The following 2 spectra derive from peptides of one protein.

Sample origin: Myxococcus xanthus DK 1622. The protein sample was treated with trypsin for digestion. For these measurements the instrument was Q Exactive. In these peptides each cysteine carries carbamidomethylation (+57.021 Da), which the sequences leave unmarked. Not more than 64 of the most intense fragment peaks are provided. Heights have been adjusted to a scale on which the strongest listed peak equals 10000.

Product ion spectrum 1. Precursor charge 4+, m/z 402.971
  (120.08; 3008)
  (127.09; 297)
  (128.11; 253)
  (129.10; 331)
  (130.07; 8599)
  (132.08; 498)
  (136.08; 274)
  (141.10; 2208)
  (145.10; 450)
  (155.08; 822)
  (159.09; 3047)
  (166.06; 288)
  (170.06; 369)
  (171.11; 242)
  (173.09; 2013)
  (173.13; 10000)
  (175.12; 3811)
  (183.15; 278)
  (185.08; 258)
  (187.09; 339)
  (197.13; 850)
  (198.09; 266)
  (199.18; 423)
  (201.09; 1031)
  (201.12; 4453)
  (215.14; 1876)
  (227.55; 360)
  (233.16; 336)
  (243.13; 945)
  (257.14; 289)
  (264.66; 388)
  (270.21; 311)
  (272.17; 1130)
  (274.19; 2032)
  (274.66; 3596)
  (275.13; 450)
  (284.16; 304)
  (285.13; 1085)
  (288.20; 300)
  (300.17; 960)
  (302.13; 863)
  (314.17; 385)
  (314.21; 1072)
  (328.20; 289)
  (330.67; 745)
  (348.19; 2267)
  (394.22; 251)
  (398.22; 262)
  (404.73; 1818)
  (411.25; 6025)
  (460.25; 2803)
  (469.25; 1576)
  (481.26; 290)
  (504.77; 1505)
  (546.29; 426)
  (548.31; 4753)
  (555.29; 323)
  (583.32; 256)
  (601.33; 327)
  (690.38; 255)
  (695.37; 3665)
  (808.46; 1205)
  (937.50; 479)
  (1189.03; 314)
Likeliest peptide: SLLWTAELFHHVR
Estimated confidence: 99%
Ions assigned:
m/z 175.12: y1
m/z 274.19: y2
m/z 411.25: y3
m/z 548.31: y4
m/z 274.66: y4²⁺
m/z 695.37: y5
m/z 348.19: y5²⁺
m/z 808.46: y6
m/z 404.73: y6²⁺
m/z 937.50: y7
m/z 469.25: y7²⁺
m/z 504.77: y8²⁺
m/z 555.29: y9²⁺
m/z 201.12: b2
m/z 314.21: b3
m/z 601.33: b5
m/z 394.22: y3-NH3
m/z 460.25: y7-H2O²⁺
m/z 546.29: y9-H2O²⁺
m/z 583.32: b5-H2O
m/z 173.13: a2
m/z 145.10: internal-TA-CO
m/z 155.08: internal-TA-H2O
m/z 173.09: internal-TA
m/z 201.09: internal-AE
m/z 215.14: internal-EL-CO
m/z 243.13: internal-EL
m/z 257.14: internal-FH-CO
m/z 272.17: internal-LW-CO
m/z 275.13: internal-HH
m/z 285.13: internal-FH
m/z 300.17: internal-LW
m/z 302.13: internal-TAE
m/z 398.22: internal-LFH
m/z 120.08: Imm-F
m/z 159.09: Imm-W

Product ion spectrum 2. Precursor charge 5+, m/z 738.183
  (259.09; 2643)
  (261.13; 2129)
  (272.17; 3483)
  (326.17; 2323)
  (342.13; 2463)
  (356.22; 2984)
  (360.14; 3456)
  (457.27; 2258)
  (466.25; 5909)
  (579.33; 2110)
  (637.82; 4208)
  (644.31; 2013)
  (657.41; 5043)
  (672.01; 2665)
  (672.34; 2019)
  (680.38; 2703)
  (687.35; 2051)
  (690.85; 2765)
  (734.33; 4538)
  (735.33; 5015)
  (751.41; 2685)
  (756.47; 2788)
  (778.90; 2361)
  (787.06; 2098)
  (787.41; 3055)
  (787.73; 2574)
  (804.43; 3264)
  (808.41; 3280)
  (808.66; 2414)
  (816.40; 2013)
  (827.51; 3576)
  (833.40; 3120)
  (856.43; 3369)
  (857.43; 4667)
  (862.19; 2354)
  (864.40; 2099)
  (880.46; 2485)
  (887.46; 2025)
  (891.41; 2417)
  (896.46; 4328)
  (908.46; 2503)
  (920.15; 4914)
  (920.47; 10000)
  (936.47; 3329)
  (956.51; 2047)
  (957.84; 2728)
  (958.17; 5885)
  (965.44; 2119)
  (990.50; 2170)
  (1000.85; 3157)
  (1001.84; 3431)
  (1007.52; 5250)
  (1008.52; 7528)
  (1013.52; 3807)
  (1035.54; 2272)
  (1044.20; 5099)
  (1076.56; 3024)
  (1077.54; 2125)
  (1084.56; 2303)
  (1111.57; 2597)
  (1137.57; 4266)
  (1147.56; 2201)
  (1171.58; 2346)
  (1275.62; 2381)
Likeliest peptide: LEITTEELANTIHAHPTLSEIVHEGAEATLGHPR
Estimated confidence: 99%
Ions assigned:
m/z 272.17: y2
m/z 466.25: y4
m/z 579.33: y5
m/z 680.38: y6
m/z 751.41: y7
m/z 880.46: y8
m/z 1008.52: y10
m/z 1137.57: y11
m/z 637.82: y12²⁺
m/z 808.41: y15²⁺
m/z 908.46: y17²⁺
m/z 1007.52: y19²⁺
m/z 672.01: y19³⁺
m/z 1111.57: y21²⁺
m/z 787.06: y22³⁺
m/z 896.46: y25³⁺
m/z 920.15: y26³⁺
m/z 957.84: y27³⁺
m/z 1000.85: y28³⁺
m/z 1077.54: y30³⁺
m/z 356.22: b3
m/z 457.27: b4
m/z 687.35: b6
m/z 816.40: b7
m/z 936.47: b17²⁺
m/z 1171.58: b33³⁺
m/z 990.50: y10-H2O
m/z 259.09: internal-EE
m/z 342.13: internal-TEE-H2O
m/z 360.14: internal-TEE
m/z 920.47: y26³⁺ iso1
m/z 958.17: y27³⁺ iso1

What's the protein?
Dihydrolipoyl dehydrogenase (lpdA, Q1D4M9).

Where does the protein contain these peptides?
SLLWTAELFHHVR (53-65), LEITTEELANTIHAHPTLSEIVHEGAEATLGHPR (430-463).

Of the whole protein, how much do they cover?
47 out of 465 residues (10%).